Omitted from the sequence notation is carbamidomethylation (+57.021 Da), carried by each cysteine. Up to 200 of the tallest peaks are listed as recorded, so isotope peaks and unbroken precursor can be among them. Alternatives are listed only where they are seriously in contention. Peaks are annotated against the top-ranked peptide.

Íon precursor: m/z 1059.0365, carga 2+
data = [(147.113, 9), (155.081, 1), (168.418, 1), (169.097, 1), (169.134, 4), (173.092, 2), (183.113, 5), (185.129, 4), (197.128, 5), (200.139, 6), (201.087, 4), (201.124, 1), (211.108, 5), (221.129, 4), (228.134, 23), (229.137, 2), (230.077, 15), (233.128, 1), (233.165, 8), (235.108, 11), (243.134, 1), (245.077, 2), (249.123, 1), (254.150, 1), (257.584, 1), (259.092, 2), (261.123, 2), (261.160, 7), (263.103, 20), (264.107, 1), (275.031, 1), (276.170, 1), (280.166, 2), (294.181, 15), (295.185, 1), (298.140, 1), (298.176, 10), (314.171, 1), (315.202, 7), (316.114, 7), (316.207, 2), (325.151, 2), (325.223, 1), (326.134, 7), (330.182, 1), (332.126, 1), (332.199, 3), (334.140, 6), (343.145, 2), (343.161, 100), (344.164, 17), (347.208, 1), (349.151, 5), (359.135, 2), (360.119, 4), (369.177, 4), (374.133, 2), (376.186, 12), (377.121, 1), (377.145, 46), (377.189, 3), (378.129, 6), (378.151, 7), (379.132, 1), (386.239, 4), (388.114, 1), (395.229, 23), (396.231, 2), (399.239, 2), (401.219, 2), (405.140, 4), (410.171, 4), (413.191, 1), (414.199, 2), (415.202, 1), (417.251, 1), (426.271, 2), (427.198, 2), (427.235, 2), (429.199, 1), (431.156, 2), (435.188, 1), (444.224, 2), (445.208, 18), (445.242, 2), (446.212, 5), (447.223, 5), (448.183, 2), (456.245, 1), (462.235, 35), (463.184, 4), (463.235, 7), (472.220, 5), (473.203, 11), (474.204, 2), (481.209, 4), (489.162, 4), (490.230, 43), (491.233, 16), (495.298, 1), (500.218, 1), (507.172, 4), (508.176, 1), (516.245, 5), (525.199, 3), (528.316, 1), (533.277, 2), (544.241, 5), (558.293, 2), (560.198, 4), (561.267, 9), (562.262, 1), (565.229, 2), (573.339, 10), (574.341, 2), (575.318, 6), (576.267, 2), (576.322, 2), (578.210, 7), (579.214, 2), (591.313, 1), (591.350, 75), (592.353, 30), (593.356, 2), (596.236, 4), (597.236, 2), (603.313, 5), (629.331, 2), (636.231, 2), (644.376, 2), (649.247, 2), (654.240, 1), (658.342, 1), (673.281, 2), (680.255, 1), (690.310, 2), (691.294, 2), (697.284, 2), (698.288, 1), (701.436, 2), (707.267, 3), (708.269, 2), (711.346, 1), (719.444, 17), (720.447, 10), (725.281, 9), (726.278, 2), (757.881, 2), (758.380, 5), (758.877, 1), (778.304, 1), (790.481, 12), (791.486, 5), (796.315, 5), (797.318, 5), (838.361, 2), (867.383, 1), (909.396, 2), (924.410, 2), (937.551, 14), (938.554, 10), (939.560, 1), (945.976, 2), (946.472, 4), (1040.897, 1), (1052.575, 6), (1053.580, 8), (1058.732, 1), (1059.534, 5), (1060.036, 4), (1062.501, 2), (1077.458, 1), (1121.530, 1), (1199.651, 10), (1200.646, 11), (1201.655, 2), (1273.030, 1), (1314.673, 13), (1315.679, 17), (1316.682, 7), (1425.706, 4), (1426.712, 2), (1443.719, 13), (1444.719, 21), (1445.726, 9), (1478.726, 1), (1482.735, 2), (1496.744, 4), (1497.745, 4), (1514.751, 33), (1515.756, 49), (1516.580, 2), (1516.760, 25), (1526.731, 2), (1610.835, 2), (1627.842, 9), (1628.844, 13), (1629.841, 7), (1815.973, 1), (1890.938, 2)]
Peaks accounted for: 147.113 y1 | 294.181 y2 | 395.229 y3 | 591.350 y5 | 719.444 y6 | 790.481 y7 | 937.551 y8 | 1052.575 y9 | 1199.651 y10 | 1314.673 y11 | 1443.719 y12 | 1514.751 y13 | 757.881 y13(2+) | 1627.842 y14 | 228.134 b2 | 343.161 b3 | 490.230 b4 | 603.313 b5 | 276.170 y2-18 | 573.339 y5-18 | 701.436 y6-18 | 1425.706 y12-18 | 1496.744 y13-18 | 211.108 b2-17 | 325.151 b3-18 | 326.134 b3-17 | 472.220 b4-18 | 473.203 b4-17 | 200.139 a2 | 462.235 a4 | 575.318 a5 | 169.134 internal-PV-28 | 173.092 internal-AE-28 | 183.113 internal-VT-18 | 185.129 internal-IA | 197.128 internal-PV | 201.087 internal-AE | 201.124 internal-VT | 221.129 internal-TF-28 | 230.077 internal-ND | 233.165 internal-FI-28 | 235.108 internal-DF-28 | 245.077 internal-ED | 249.123 internal-TF | 261.160 internal-FI | 263.103 internal-DF | 280.166 internal-PVT-18 | 298.176 internal-PVT | 314.171 internal-IAE | 316.114 internal-AED | 325.223 internal-KPV | 332.199 internal-FIA | 334.140 internal-DFA | 347.208 internal-FAK | 376.186 internal-DFI | 377.145 internal-NDF | 378.129 internal-DFD | 410.171 internal-FDF | 426.271 internal-KPVT | 429.199 internal-IAED | 445.242 internal-PVTF | 447.223 internal-DFIA | 463.184 internal-AEDF | 481.209 internal-FDFA | 507.172 internal-EDFD | 525.199 internal-DFDF | 229.137 b2 isotope | 264.107 internal-DF isotope | 295.185 y2 isotope | 344.164 b3 isotope | 377.189 internal-DFI isotope | 378.151 internal-NDF isotope | 379.132 internal-DFD isotope | 396.231 y3 isotope | 463.235 a4 isotope | 474.204 b4-17 isotope | 491.233 b4 isotope | 508.176 internal-EDFD isotope | 574.341 y5-18 isotope | 576.322 a5 isotope | 592.353 y5 isotope | 593.356 y5 2nd isotope | 720.447 y6 isotope | 791.486 y7 isotope | 938.554 y8 isotope | 939.560 y8 2nd isotope | 1200.646 y10 isotope | 1201.655 y10 2nd isotope | 1315.679 y11 isotope | 1316.682 y11 2nd isotope | 1426.712 y12-18 isotope | 1444.719 y12 isotope | 1445.726 y12 2nd isotope | 1497.745 y13-18 isotope | 1515.756 y13 isotope | 1516.760 y13 2nd isotope | 1628.844 y14 isotope | 1629.841 y14 2nd isotope
Sequence: INDFIAEDFDFAKPVTFK
How sure: 0.99
Mods: none
Chemical formula: C101H145N21O29
Monoisotopic mass: 2116.0517 Da
Share of listed intensity explained: 80%
Bonds covered: 15 of 17
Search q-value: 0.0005
Source protein: DUF177 domain-containing protein (Cthe_1027, A3DE80)
Position in protein: 26-43
Measured neutral mass: 2116.058 Da
Stretches of unproven order: I1-N2, P14-V15

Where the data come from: Conditions of this sample: organism: SEM1b microbial consortium (Ruminiclostridium thermocellum, Coprothermobacter proteolyticus, Methanothermobacter thermautotrophicus and others); material: cells from culture; medium: spruce cellulose medium; time: 13 h. The digest was prepared with trypsin. Measured on Q Exactive (HCD).